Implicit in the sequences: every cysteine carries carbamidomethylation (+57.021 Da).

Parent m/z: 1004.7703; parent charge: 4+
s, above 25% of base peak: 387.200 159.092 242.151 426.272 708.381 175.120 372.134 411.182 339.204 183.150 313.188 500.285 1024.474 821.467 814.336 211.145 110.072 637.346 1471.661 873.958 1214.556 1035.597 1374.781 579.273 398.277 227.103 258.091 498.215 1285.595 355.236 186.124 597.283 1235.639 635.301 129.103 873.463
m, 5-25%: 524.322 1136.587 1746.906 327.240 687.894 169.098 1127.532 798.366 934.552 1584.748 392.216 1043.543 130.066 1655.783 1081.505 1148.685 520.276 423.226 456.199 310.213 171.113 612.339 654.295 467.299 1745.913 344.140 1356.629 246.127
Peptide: no confident match

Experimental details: The sample was prepared from Homo sapiens. Enzyme: trypsin. Mass spectrometer Q Exactive, fragmentation HCD.